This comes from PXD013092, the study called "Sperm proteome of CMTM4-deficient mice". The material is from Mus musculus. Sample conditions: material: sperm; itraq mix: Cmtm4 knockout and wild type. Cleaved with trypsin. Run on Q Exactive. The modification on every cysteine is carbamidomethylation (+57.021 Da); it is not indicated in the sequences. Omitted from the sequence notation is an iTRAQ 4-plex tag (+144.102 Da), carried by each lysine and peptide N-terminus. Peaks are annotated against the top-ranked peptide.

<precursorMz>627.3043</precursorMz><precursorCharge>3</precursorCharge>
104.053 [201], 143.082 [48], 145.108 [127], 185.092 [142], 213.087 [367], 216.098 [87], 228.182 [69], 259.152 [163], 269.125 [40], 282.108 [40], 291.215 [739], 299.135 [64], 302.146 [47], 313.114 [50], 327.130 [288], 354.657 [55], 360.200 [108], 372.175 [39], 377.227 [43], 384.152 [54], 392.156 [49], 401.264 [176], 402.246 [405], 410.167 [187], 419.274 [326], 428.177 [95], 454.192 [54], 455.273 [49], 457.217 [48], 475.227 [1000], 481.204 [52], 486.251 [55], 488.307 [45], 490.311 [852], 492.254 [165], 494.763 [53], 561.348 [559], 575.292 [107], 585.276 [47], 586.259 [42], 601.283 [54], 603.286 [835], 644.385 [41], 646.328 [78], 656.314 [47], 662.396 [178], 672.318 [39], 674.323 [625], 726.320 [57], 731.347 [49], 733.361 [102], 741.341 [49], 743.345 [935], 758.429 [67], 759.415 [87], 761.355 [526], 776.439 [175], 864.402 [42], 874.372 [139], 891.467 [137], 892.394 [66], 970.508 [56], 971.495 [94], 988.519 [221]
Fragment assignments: Imm-M (104.05), internal AA (143.08), intact tag (145.11), internal PD-CO (185.09), internal PD (213.09), internal NT (216.10), b1 (259.15), y1 (291.22), internal PDN (327.13), b2 (360.20), y2-H2O (401.26), y2-NH3 (402.25), y2 (419.27), internal PDNT (428.18), b3-H2O (457.22), b3 (475.23), y8-NH3++ (486.25), y3 (490.31), y8++ (494.76), y4 (561.35), a4 (575.29), b4-H2O (585.28), b4-NH3 (586.26), b4 (603.29), y5-H2O (644.39), a5 (646.33), b5-H2O (656.31), y5 (662.40), b5 (674.32), a6 (733.36), b6-H2O (743.35), y6-H2O (758.43), y6-NH3 (759.42), b6 (761.36), y6 (776.44), a7 (864.40), y7 (891.47), b7 (892.39), y8-H2O (970.51), y8-NH3 (971.50), y8 (988.52)
Proposed peptide: NTDQASMPDNTAAQK (very high)
Elemental formula: C70[13C]6H126N22[15N]2O29S
Precursor mass error: -4.0 ppm
Share of listed intensity explained: 87%
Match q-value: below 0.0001
Order not shown by the fragments: none